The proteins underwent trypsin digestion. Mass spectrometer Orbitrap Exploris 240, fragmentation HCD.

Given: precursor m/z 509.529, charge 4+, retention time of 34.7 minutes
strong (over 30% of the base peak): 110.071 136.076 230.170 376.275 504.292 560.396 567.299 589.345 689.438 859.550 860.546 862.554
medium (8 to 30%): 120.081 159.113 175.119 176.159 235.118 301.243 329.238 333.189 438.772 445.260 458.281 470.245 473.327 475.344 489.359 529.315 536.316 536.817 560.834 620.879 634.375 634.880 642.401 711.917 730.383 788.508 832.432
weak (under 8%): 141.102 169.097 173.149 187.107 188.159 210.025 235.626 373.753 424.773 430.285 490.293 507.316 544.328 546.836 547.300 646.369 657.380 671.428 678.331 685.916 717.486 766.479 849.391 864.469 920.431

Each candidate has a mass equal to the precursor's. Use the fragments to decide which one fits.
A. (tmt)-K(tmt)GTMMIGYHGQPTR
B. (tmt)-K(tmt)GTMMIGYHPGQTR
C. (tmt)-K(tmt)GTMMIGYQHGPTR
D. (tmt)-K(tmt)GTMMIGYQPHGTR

Option: D; peptide: (tmt)-K(tmt)GTMMIGYQPHGTR.

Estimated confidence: very strong, 99%
Peak annotations:
  110.071 imm. H
  136.076 imm. Y
  175.119 y1
  230.170 whole tag
  235.626 y4^2
  333.189 y3
  438.772 b4^2
  470.245 y4
  504.292 b5^2
  560.834 b6^2
  567.299 y5
  589.345 b7^2
  678.331 y6-NH3